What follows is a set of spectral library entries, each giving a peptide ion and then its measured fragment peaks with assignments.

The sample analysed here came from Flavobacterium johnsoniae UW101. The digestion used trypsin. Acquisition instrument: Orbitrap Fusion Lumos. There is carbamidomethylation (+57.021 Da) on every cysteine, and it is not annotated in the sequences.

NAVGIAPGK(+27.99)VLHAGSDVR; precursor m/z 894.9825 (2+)
158.09[17] a2 / 175.12[6] y1 / 178.21[5] / 186.09[28] b2 / 257.16[5] a3 / 268.13[5] b3-NH3 / 270.18[6] VGI internal / 274.19[58] y2 / 285.15[25] b3 / 311.17[18] PGK(+27.99) internal /
313.22[5] / 325.15[8] b4-NH3 / 342.17[28] b4 / 353.22[5] / 356.19[5] / 368.19[7] / 410.24[13] PGK(+27.99)V internal / 427.26[5] a5 / 455.26[7] b5 / 481.27[6] /
523.32[7] PGK(+27.99)VL internal / 533.27[8] y5 / 604.30[14] y6 / 632.34[12] y12^2 / 660.38[7] PGK(+27.99)VLH internal / 667.86[6] y13^2 / 731.42[6] / 741.36[24] y7 / 854.44[12] y8 / 953.51[14] y9 /
990.49[21] / 1061.53[9] / 1109.60[6] y10 / 1166.62[7] y11 / 1231.63[6] / 1246.65[6] y12-NH3 / 1263.67[100] y12 / 1317.68[5] y13-NH3 / 1334.71[45] y13 / 1504.81[23] y15
Conf.: 90%

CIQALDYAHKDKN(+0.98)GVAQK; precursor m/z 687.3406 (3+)
161.04[5] / 200.10[5] QA internal / 201.10[6] / 229.10[10] / 246.13[100] a2 / 257.16[5] y2-H2O / 258.14[8] y2-NH3 / 266.16[4] HK internal / 274.12[17] b2 / 275.17[4] y2 /
346.21[8] y3 / 402.18[10] b3 / 410.20[5] / 411.19[4] / 473.22[4] b4 / 502.30[18] y5 / 563.30[6] y10^2 / 590.63[5] / 617.32[14] y6 / 680.35[9] y12^2 /
737.86[7] y13^2 / 745.42[9] y7 / 748.36[4] / 756.87[4] / 794.40[9] y14^2 / 794.91[10] y14^2 isotope / 812.39[7] / 820.91[5] / 829.92[17] y15^2 / 860.44[11] y8 /
876.44[5] / 876.93[6] / 884.95[9] y16-H2O^2 / 885.44[24] y16-NH3^2 / 893.95[14] y16^2 / 988.54[8] y9 / 1125.60[9] y10 / 1153.56[4] / 1196.62[4] / 1268.59[5]
Conf.: 99%